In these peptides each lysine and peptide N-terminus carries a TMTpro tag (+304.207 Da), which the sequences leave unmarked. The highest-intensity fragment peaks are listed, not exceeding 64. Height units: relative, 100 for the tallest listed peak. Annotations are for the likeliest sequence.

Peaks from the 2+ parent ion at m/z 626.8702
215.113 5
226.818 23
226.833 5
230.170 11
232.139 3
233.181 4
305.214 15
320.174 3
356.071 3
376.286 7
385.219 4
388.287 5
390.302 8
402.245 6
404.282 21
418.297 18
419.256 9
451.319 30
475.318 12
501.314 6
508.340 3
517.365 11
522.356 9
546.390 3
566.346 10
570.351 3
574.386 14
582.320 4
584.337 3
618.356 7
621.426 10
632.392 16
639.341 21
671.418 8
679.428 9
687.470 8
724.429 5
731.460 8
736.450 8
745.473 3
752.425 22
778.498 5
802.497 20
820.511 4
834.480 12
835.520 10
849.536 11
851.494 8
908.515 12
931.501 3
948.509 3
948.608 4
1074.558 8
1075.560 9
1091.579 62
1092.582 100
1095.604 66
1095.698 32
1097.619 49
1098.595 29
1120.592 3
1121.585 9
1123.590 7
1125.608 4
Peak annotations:
mz,ion
232.139,y2
402.245,y4
501.314,y5
671.418,y7
834.480,y8
419.256,b1
582.320,b2
639.341,b3
752.425,b4
851.494,b5
908.515,b6
215.113,y2-NH3
385.219,y4-NH3
724.429,a4
618.356,precursor-NH3(2+)
305.214,tag ion
Call: NYGIVGLGR
Confidence: 90%
Precursor error: -0.1 ppm; Intensity explained: 17%; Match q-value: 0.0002; Order not shown by the fragments: G8-R9

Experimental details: Species of origin: Bdellovibrio bacteriovorus HD100. Experimental condition: strain: HD100 and K-12 MG1655; material: cell pellet; genotype: wild type; medium: Ca/HEPES buffer. Digestion was done with trypsin. Instrument of acquisition: Orbitrap Fusion Lumos.